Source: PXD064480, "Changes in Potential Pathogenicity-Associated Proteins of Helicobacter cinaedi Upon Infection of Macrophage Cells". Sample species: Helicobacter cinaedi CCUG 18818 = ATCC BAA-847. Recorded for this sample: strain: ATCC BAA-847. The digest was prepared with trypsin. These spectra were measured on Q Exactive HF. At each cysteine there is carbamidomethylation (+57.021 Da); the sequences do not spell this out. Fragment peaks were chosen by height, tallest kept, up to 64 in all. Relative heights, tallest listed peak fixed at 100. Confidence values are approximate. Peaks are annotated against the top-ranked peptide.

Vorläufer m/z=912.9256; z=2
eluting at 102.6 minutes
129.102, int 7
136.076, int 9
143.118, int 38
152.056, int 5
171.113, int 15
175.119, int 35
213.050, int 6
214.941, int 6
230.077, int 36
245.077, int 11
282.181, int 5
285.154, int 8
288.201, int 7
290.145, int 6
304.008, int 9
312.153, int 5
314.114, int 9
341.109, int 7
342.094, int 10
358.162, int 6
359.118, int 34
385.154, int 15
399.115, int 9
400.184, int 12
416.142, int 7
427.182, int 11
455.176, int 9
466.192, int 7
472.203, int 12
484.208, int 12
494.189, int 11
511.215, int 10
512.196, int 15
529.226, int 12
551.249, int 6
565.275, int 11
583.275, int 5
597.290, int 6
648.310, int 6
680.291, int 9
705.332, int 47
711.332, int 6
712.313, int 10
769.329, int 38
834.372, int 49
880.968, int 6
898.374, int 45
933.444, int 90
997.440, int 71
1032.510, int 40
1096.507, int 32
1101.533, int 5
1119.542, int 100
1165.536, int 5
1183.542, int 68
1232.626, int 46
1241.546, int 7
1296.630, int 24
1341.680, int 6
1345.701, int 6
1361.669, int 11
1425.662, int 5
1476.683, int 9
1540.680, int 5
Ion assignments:
y_10-CH4SO 1119.542
y_8-CH4SO 933.444
y_8 997.440
y_10 1183.542
y_7-CH4SO 834.372
y_6-CH4SO 705.332
y_11-CH4SO 1232.626
y_7 898.374
y_9-CH4SO 1032.510
y_6 769.329
a_2 143.118
internal ND 230.077
y_1 175.119
internal NDE 359.118
y_9 1096.507
y_11 1296.630
b_5-NH3 512.196
b_2 171.113
internal INDE 472.203
b_5 529.226
b_4 400.184
y_4 565.275
y_12-CH4SO 1361.669
internal DE 245.077
b_5-H2O 511.215
y_5 712.313
b_3 285.154
internal NDE-H2O 341.109
internal DEL 358.162
b_7-H2O 711.332
y_2 290.145
y_5-CH4SO 648.310
y_10-H2O++ 583.275
y_13 1540.680
y_12 1425.662
y_10-H2O 1165.536
Potential peptides:
- GINDELSVVEGM(ox)QFDR (confidence 0.99)
Modifications: oxidation on M12; Molecular formula: C76H121N21O29S; Precursor error: +0.4 ppm; Explained intensity: 82%; Backbone bonds with an ion: 13 of 15; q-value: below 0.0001; Residues the ladder does not order: G1-I2, Q13-F14